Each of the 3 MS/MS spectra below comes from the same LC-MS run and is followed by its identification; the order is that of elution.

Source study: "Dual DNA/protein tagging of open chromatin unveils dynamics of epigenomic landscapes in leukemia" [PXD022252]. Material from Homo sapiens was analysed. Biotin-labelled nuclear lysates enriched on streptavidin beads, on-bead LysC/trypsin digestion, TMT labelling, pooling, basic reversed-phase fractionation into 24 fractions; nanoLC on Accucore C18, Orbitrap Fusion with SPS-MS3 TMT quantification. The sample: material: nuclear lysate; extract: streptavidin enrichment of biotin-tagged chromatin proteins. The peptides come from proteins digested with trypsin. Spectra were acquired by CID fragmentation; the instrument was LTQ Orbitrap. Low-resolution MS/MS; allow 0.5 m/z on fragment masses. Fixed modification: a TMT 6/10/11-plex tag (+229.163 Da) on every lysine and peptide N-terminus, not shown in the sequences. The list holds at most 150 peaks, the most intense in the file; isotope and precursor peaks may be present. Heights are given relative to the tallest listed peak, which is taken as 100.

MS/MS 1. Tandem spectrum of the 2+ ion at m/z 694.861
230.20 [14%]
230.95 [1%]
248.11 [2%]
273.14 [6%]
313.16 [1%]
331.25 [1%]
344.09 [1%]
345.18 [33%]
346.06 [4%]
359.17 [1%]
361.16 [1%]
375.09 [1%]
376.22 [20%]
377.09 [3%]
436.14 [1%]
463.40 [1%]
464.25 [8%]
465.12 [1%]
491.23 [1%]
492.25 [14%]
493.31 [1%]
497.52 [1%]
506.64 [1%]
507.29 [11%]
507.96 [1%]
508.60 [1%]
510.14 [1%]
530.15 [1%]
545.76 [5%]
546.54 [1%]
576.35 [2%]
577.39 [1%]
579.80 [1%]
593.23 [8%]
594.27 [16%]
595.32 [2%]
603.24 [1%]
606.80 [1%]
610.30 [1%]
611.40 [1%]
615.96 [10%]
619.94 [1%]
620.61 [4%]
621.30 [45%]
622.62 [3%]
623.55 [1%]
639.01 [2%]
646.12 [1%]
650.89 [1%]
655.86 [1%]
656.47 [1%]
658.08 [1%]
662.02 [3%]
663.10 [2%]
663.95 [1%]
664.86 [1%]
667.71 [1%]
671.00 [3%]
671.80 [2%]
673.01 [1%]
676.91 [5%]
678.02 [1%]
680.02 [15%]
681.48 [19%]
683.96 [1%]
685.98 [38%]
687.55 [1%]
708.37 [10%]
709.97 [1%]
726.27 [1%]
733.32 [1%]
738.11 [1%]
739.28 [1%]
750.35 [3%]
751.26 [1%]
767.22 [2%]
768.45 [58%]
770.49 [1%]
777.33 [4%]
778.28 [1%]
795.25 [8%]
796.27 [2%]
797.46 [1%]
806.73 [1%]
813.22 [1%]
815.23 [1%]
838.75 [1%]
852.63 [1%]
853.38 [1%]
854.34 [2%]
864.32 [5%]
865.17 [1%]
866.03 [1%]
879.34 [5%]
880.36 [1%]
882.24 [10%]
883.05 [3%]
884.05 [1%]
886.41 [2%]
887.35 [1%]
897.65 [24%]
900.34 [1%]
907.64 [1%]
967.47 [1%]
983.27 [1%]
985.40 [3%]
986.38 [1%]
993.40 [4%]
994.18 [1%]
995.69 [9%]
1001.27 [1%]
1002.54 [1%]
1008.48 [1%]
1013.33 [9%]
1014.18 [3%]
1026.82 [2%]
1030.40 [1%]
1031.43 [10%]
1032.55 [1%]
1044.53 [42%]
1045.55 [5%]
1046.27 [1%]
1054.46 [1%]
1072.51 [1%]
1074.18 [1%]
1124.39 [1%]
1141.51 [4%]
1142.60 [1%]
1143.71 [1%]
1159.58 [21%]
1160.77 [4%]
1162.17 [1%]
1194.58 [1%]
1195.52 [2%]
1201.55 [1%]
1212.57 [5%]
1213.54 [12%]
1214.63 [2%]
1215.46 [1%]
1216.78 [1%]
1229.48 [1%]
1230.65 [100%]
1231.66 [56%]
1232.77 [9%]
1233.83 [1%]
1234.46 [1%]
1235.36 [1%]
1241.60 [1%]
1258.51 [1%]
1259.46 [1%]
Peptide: DFESSSMK
Chance of being right: 99%
Ion assignments:
345.18 b1
376.22 y1
377.09 y1 iso1
464.25 a2
492.25 b2
493.31 b2 iso1
507.29 y2
593.23 a3
594.27 y3
595.32 y3 iso1
621.30 b3
681.48 y4
685.98 p-H2O^2+
708.37 b4
750.35 y5-H2O
751.26 y5-H2O iso1
768.45 y5
777.33 b5-H2O
778.28 b5-H2O iso1
795.25 b5
796.27 b5 iso1
864.32 b6-H2O
865.17 b6-H2O iso1
879.34 y6-H2O
880.36 y6-H2O iso1
882.24 b6
883.05 b6 iso1
985.40 a7
1013.33 b7
1014.18 b7 iso1
1044.53 y7
1045.55 y7 iso1

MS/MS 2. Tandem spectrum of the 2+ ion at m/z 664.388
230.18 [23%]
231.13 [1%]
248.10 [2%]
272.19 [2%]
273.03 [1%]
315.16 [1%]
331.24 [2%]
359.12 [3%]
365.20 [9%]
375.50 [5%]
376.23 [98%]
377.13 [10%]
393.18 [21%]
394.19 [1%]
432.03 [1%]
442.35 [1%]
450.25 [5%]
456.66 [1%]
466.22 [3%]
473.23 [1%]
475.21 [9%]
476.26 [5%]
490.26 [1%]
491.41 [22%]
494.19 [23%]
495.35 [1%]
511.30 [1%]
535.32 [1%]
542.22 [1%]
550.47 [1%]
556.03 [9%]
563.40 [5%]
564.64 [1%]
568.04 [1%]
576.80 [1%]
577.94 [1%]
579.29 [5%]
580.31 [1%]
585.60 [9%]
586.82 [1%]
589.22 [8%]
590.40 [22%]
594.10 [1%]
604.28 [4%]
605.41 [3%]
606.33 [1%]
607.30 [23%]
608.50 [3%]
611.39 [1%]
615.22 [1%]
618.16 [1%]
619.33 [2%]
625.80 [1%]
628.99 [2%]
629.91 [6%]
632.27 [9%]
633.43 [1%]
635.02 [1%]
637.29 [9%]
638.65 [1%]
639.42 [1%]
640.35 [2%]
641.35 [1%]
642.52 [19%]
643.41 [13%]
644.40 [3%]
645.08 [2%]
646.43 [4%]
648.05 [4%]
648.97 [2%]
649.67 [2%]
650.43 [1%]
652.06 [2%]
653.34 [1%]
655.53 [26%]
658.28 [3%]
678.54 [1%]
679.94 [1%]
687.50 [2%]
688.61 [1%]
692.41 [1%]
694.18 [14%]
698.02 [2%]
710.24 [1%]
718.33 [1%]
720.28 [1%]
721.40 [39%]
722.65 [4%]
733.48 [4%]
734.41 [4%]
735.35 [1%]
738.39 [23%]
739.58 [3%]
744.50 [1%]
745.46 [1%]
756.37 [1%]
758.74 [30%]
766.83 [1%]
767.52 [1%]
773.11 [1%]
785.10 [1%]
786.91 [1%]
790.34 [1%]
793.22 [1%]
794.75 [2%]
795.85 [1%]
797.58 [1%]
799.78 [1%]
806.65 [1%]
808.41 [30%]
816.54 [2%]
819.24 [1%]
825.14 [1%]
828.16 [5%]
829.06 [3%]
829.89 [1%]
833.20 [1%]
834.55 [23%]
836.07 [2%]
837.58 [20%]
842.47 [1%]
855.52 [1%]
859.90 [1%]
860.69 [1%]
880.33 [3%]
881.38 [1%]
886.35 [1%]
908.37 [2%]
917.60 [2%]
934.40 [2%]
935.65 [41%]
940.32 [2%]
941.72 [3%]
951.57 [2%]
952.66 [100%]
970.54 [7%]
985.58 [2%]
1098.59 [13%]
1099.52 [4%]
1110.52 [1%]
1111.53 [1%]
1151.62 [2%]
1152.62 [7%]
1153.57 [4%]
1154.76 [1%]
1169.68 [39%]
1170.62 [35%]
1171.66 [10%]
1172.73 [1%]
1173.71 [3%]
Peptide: YTIMVDK
Chance of being right: 99%
Ion assignments:
365.20 a1
376.23 y1
377.13 y1 iso1
393.18 b1
394.19 b1 iso1
466.22 a2
491.41 y2
494.19 b2
495.35 b2 iso1
579.29 a3
589.22 b3-H2O
590.40 y3
607.30 b3
655.53 p-H2O^2+
721.40 y4
738.39 b4
739.58 b4 iso1
834.55 y5
837.58 b5
917.60 y6-H2O
934.40 b6-H2O
935.65 y6
952.66 b6

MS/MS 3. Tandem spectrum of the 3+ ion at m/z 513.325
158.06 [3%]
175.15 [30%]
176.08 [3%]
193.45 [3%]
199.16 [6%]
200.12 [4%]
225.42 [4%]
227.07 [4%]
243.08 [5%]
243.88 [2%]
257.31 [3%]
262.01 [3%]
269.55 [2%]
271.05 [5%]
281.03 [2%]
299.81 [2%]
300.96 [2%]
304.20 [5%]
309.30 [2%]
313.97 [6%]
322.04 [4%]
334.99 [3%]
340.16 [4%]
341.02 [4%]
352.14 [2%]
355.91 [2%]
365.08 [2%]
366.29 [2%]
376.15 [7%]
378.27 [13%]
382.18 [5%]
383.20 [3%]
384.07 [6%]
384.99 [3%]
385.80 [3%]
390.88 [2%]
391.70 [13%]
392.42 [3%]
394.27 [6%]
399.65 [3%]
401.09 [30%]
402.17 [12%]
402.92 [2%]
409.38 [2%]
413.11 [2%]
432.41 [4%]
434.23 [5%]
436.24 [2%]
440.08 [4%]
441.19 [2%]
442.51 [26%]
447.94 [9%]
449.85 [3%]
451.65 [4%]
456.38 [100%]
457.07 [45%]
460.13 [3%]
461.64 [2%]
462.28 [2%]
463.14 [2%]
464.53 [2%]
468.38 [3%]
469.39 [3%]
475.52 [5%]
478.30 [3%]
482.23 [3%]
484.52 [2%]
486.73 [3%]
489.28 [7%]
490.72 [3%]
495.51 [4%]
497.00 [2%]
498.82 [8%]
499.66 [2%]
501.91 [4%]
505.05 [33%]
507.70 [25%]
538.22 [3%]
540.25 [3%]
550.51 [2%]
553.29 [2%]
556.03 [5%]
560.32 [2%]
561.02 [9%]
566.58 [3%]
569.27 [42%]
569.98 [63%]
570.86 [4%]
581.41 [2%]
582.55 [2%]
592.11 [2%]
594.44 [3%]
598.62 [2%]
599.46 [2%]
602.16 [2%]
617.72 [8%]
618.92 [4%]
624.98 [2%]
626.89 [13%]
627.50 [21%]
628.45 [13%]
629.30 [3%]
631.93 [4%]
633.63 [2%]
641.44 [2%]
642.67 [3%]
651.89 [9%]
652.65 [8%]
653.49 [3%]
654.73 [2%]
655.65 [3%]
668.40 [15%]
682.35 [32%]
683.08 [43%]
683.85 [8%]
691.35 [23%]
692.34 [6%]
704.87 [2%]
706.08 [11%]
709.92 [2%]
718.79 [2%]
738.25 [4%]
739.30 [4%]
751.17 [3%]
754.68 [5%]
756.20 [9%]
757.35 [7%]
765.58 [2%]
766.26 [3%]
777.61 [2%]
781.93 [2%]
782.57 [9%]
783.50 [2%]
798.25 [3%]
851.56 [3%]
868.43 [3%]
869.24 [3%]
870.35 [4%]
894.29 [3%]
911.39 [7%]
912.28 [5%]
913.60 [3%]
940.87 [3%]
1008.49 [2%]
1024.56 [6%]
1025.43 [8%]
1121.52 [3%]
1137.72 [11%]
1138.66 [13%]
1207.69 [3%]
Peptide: RVLALEILPER
Chance of being right: 99%
Ion assignments:
175.15 y1
304.20 y2
391.70 b5^2+
401.09 y3
456.38 b6^2+
457.07 a2
507.70 p-H2O^3+
569.27 b8^2+
617.72 b9^2+
627.50 y5
682.35 b10^2+
756.20 y6
782.57 b5
783.50 b5 iso1
1024.56 b7
1137.72 b8